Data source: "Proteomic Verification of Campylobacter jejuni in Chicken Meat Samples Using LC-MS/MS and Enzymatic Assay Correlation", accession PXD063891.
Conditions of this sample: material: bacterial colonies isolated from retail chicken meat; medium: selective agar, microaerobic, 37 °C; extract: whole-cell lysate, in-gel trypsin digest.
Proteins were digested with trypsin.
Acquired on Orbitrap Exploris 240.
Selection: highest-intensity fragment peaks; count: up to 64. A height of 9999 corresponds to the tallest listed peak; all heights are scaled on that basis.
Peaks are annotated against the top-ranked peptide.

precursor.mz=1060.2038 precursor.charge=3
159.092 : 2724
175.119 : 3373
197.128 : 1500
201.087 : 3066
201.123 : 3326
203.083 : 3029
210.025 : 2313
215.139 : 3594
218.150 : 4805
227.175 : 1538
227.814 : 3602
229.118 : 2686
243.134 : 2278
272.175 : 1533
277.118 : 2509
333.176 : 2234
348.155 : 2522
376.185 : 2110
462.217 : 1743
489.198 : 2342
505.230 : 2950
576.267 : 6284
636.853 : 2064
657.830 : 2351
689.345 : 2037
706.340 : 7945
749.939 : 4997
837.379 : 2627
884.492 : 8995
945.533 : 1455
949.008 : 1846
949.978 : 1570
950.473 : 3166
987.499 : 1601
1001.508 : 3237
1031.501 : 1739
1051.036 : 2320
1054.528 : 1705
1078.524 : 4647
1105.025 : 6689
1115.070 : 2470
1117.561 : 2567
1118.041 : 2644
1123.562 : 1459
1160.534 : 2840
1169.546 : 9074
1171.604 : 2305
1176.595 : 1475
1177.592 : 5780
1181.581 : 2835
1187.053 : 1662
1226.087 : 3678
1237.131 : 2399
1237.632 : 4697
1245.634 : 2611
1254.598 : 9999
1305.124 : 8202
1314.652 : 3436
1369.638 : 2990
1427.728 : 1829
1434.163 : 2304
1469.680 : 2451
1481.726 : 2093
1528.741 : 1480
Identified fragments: 218.150 [y2], 333.176 [y3], 462.217 [y4], 706.340 [y6], 837.379 [y7], 950.473 [y8], 1078.524 [y9], 1177.592 [y10], 1314.652 [y11], 657.830 [y11^2], 1427.728 [y12], 949.978 [y16^2], 1031.501 [y17^2], 1181.581 [y20^2], 1245.634 [y21^2], 229.118 [b2], 376.185 [b3], 505.230 [b4], 576.267 [b5], 689.345 [b6], 945.533 [b8], 1001.508 [b17^2], 1051.036 [b18^2], 1115.070 [b19^2], 1171.604 [b20^2], 1237.131 [b21^2], 201.123 [a2], 1054.528 [p-17^3], 197.128 [int. TL-18], 201.087 [int. EA], 215.139 [int. TL], 277.118 [int. FE], 348.155 [int. FEA], 489.198 [int. PFED], 159.092 [imm. W], 1237.632 [b21^2 isotope]
Call: DLFEAIKKGDYPSWTLHVQIMPFEDAK (confidence 0.99)
Modified residues: none
Formula: C148H220N34O42S
Theoretical neutral mass: 3177.5845 Da
Matched intensity: 52%
Backbone bonds with an ion: 19 of 26
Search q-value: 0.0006
Order not shown by the fragments: D1-L2, G9-D10, P12-T15, P22-F23, A26-K27